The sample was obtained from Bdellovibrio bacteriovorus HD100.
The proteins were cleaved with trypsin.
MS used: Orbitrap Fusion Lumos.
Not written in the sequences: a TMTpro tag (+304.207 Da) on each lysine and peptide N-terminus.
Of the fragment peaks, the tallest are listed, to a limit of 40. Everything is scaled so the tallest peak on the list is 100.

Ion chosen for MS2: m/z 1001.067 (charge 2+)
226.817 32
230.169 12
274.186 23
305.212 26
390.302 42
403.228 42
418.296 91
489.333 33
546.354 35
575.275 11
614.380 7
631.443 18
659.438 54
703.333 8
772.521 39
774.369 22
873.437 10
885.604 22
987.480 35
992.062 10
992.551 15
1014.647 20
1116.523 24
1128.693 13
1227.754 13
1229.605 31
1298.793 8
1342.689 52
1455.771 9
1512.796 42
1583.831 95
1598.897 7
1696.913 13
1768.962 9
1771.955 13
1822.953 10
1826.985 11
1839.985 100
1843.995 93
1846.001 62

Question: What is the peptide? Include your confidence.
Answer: IAGILLENVAQGDEVR
Match confidence: 99%

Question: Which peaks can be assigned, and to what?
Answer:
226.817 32 ?
230.169 12 ?
274.186 23 y2
305.212 26 tag ion
390.302 42 a1
403.228 42 y3
418.296 91 b1
489.333 33 b2
546.354 35 b3
575.275 11 y5
614.380 7 ?
631.443 18 a4
659.438 54 b4
703.333 8 y6
772.521 39 b5
774.369 22 y7
873.437 10 y8
885.604 22 b6
987.480 35 y9
992.062 10 precursor-18^2+
992.551 15 precursor-17^2+
1014.647 20 b7
1116.523 24 y10
1128.693 13 b8
1227.754 13 b9
1229.605 31 y11
1298.793 8 b10
1342.689 52 y12
1455.771 9 y13
1512.796 42 y14
1583.831 95 y15
1598.897 7 b13
1696.913 13 ?
1768.962 9 ?
1771.955 13 ?
1822.953 10 ?
1826.985 11 ?
1839.985 100 ?
1843.995 93 ?
1846.001 62 ?

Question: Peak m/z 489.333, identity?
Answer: m/z 489.333 = b2; the first 2 residues (IA), charge 1+.

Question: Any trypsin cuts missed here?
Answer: No missed cleavages.

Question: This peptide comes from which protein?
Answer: Biotin--synthetase (birA, Q6MJL2), residues 134 to 149.